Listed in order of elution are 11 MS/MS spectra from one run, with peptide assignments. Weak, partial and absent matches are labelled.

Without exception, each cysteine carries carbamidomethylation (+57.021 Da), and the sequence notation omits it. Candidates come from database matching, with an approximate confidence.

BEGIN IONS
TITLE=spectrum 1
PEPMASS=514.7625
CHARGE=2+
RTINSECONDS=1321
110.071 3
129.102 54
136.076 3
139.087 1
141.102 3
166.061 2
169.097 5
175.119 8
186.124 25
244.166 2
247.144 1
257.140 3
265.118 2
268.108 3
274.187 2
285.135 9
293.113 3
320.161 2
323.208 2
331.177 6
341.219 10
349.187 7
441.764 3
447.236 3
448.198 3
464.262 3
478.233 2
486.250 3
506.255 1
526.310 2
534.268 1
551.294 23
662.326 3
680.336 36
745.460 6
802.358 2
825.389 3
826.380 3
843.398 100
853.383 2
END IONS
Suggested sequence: GKYESW(+3.99)VR, 0.90
Neutral mass: 1027.510 Da
Residues the ladder does not order: none
Ions assigned:
* 136.076 = imm. Y
* 169.097 = b2-NH3
* 175.119 = y1
* 186.124 = b2
* 265.118 = int. YE-CO
* 274.187 = y2
* 293.113 = int. YE
* 331.177 = b3-H2O
* 349.187 = b3
* 447.236 = y3-NH3
* 464.262 = y3
* 478.233 = b4
* 486.250 = y7++
* 534.268 = y4-NH3
* 551.294 = y4
* 662.326 = y5-H2O
* 680.336 = y5
* 825.389 = y6-H2O
* 826.380 = y6-NH3
* 843.398 = y6

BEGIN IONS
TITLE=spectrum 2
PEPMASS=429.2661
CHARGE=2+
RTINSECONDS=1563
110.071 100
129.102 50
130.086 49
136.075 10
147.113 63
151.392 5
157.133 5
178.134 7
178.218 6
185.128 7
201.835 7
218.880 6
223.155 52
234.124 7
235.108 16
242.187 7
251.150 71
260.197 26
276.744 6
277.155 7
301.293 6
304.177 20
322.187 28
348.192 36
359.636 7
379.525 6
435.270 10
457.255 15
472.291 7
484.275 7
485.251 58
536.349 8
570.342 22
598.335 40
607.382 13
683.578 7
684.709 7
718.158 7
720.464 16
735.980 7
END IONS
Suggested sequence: HLAYLLK, 0.99
Neutral mass: 856.518 Da
Residues the ladder does not order: none
Ions assigned:
* 110.071 = imm. H
* 129.102 = y1-H2O
* 130.086 = y1-NH3
* 136.075 = imm. Y
* 147.113 = y1
* 157.133 = int. LA-CO
* 185.128 = int. LA
* 223.155 = a2
* 234.124 = b4-H2O++
* 235.108 = int. AY
* 242.187 = y2-H2O
* 251.150 = b2
* 260.197 = y2
* 277.155 = int. YL
* 304.177 = b3-H2O
* 322.187 = b3
* 348.192 = int. LAY
* 457.255 = a4
* 485.251 = b4
* 536.349 = y4
* 570.342 = a5
* 598.335 = b5
* 607.382 = y5
* 720.464 = y6

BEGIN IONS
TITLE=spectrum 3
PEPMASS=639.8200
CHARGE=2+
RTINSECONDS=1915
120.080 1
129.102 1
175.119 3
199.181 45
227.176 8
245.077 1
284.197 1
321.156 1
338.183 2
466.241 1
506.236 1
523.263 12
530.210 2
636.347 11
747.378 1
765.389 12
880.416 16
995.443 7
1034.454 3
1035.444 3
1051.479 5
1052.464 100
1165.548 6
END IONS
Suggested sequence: LIGN(+0.98)DELGQYR, 0.99
Neutral mass: 1277.625 Da
Residues the ladder does not order: none
Ions assigned:
* 175.119 = y1
* 199.181 = a2
* 227.176 = b2
* 245.077 = int. DE
* 284.197 = b3
* 321.156 = y2-NH3
* 338.183 = y2
* 466.241 = y3
* 506.236 = y4-NH3
* 523.263 = y4
* 636.347 = y5
* 747.378 = y6-H2O
* 765.389 = y6
* 880.416 = y7
* 995.443 = y8
* 1034.454 = y9-H2O
* 1035.444 = y9-NH3
* 1052.464 = y9
* 1165.548 = y10

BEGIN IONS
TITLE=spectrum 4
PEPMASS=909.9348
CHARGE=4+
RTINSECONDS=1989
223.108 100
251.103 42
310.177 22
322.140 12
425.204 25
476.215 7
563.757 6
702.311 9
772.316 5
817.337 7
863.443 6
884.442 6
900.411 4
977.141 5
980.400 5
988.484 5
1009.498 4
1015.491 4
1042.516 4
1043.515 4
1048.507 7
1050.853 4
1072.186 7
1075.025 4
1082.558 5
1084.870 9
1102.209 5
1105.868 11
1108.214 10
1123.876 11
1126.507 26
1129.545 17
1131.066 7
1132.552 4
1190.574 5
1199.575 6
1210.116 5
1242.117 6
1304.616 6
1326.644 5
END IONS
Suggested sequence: SYATAVDYDVRPTDRPGM(+15.99)SVISIPEKEW(+31.99)DYK, 0.45; else SYATAVDYDVRPTDRP(+15.99)GMSVISIPEKEW(+31.99)DYK, 0.40; else anything else, 0.15
The peaks do not settle the modification site.
Neutral mass: 3635.710 Da
Ions assigned, taking the likeliest candidate:
* 223.108 = a2
* 251.103 = b2
* 310.177 = y2
* 322.140 = b3
* 425.204 = y3
* 476.215 = b5-H2O
* 563.757 = y8++
* 702.311 = int. PEKEW(+31.99)
* 772.316 = y5
* 817.337 = int. PEKEW(+31.99)D
* 884.442 = y22+++
* 900.411 = y6
* 977.141 = y24+++
* 1015.491 = y25+++
* 1048.507 = y26+++
* 1072.186 = y27+++
* 1105.868 = y28+++
* 1126.507 = y8
* 1129.545 = y29+++
* 1190.574 = b22-H2O++
* 1199.575 = b22++

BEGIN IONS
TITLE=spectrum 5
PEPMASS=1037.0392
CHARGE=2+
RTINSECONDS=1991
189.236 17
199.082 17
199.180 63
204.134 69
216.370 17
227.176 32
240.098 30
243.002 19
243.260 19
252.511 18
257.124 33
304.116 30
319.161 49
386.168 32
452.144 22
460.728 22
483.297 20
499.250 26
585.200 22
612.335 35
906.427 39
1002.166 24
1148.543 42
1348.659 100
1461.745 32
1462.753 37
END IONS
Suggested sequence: IIQQEISLIEKENSEN(+0.98)GK, 0.90
Neutral mass: 2072.064 Da
Residues the ladder does not order: S7-L8, I9-E15, G17-K18
Ions assigned:
* 199.180 = a2
* 204.134 = y2
* 227.176 = b2
* 257.124 = int. QQ
* 319.161 = y3
* 386.168 = int. QQE
* 483.297 = b4
* 499.250 = int. IQQE
* 612.335 = b5
* 1148.543 = y10
* 1348.659 = y12
* 1461.745 = y13
* 1462.753 = y13 isotope

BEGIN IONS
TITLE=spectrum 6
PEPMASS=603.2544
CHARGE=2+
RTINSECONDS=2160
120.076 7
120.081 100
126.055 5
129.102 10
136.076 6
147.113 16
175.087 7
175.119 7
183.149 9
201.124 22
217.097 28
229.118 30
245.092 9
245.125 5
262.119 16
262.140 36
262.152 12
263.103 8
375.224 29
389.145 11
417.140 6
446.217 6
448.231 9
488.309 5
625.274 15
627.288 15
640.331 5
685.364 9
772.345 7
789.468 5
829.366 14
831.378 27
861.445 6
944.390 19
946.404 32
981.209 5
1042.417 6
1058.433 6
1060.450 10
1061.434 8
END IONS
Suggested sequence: FNDW(+31.99)YWSR, 0.85; else anything else, 0.15
Neutral mass: 1204.494 Da
Residues the ladder does not order: W4-Y5
Ions assigned:
* 120.081 = imm. F
* 136.076 = imm. Y
* 175.119 = y1
* 245.092 = b2-NH3
* 245.125 = y2-NH3
* 262.119 = b2
* 262.152 = y2
* 448.231 = y3
* 829.366 = y5
* 944.390 = y6
* 1058.433 = y7

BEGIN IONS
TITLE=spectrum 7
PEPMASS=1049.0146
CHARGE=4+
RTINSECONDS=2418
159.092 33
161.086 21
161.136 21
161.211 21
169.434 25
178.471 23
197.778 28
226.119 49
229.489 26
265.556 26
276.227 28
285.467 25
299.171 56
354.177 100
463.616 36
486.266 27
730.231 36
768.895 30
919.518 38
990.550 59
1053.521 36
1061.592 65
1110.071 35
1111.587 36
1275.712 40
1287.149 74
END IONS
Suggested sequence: LGQLGN(+0.98)GNYNTNFNLPQQIGTENDWQTIAAGHGHTVALK, 0.15; else LGQLGNGNYNTNFNLPQ(+0.98)QIGTENDWQTIAAGHGHTVALK, 0.15; else LGQLGNGNYNTNFNLPQQ(+0.98)IGTENDWQTIAAGHGHTVALK, 0.15; else anything else, 0.55
Neutral mass: 4192.029 Da
Ions assigned, taking the likeliest candidate:
* 159.092 = imm. W
* 299.171 = b3
* 354.177 = int. PQQ
* 919.518 = y9
* 990.550 = y10
* 1053.521 = y20++
* 1061.592 = y11
* 1110.071 = y21++
* 1275.712 = y13

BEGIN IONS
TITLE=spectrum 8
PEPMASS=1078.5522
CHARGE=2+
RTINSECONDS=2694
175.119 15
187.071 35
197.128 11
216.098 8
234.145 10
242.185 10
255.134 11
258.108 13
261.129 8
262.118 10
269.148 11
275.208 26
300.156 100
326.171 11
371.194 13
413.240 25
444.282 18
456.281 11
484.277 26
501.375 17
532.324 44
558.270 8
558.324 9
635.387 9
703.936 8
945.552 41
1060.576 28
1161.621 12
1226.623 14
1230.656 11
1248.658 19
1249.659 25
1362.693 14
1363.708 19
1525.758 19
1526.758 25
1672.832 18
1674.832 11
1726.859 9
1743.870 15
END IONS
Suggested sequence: DALLAFYNSTN(+0.98)GSNWLLKK, 0.99
Neutral mass: 2155.090 Da
Residues the ladder does not order: D1-A2, G12-W15
Ions assigned:
* 187.071 = b2
* 242.185 = int. LK
* 275.208 = y2
* 300.156 = b3
* 413.240 = b4
* 456.281 = a5
* 484.277 = b5
* 501.375 = y4
* 945.552 = y8
* 1060.576 = y9
* 1161.621 = y10
* 1230.656 = y11-H2O
* 1248.658 = y11
* 1249.659 = y11 isotope
* 1362.693 = y12
* 1363.708 = y12 isotope
* 1525.758 = y13
* 1526.758 = y13 isotope
* 1672.832 = y14
* 1726.859 = y15-NH3
* 1743.870 = y15

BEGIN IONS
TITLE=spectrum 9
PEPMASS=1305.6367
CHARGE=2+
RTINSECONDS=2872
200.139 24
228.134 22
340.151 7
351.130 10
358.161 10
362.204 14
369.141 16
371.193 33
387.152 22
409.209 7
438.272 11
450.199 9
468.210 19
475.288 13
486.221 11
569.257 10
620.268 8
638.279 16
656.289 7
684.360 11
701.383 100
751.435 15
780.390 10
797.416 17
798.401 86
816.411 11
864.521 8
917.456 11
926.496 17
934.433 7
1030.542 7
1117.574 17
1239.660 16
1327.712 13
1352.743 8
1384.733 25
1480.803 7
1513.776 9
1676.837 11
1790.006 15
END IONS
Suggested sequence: NIE(+14.02)VDYWYEGPISLTDPELNTK, 0.90
Neutral mass: 2609.259 Da
Residues the ladder does not order: N1-I2, V4-W7, P11-I12, P17-E18, N20-K22
Ions assigned:
* 200.139 = a2
* 228.134 = b2
* 340.151 = int. E(+14.02)VD-H2O
* 358.161 = int. E(+14.02)VD
* 362.204 = y3
* 371.193 = b3
* 475.288 = y4
* 684.360 = y6-NH3
* 701.383 = y6
* 798.401 = y7-H2O
* 816.411 = y7
* 917.456 = y8
* 934.433 = b7
* 1030.542 = y9
* 1117.574 = y10
* 1327.712 = y12
* 1384.733 = y13
* 1513.776 = y14
* 1676.837 = y15

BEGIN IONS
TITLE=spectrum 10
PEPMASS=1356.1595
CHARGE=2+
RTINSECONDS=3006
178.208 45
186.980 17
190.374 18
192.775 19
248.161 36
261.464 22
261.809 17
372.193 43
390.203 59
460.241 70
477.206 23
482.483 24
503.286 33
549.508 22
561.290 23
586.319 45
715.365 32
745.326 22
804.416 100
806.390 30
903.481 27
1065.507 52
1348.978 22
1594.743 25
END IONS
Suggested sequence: (+26.02)-VTYLTEAVDVMNNAVSATGSTTPDTK, 0.40; else anything else, 0.60
Neutral mass: 2710.304 Da
Ions assigned:
* 248.161 = y2
* 372.193 = b3-H2O
* 390.203 = b3
* 460.241 = y4
* 503.286 = b4
* 561.290 = y5
* 586.319 = b5-H2O
* 715.365 = b6-H2O
* 804.416 = b7
* 806.390 = y8
* 903.481 = b8
* 1065.507 = y11
* 1594.743 = y16

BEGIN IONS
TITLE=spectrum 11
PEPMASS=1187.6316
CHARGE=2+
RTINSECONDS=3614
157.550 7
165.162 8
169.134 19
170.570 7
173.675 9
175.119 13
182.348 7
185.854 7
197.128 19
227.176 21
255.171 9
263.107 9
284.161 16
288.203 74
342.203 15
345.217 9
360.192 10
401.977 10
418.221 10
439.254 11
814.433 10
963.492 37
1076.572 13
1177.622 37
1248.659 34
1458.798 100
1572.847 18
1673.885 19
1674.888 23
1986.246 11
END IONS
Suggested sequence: (+42.01)-IVSPVYTNPIATISSSWLDIR, 0.85; else anything else, 0.15
Neutral mass: 2373.249 Da
Residues the ladder does not order: I1-V2, V5-Y6, P9-I10, S14-D19
Ions assigned:
* 169.134 = int. PV-CO
* 175.119 = y1
* 197.128 = int. PV
* 227.176 = a2
* 255.171 = b2
* 284.161 = int. VSP
* 288.203 = y2
* 342.203 = b3
* 360.192 = int. PVY
* 439.254 = b4
* 963.492 = y8
* 1076.572 = y9
* 1177.622 = y10
* 1248.659 = y11
* 1458.798 = y13
* 1572.847 = y14
* 1673.885 = y15
* 1674.888 = y15 isotope

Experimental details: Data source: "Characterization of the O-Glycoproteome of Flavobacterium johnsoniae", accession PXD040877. Species of origin: Flavobacterium johnsoniae UW101. Recorded for this sample: strain: UW101; extract: SDS-PAGE gel bands, trypsin digest. The proteins underwent trypsin digestion. Acquired on Orbitrap Fusion Lumos.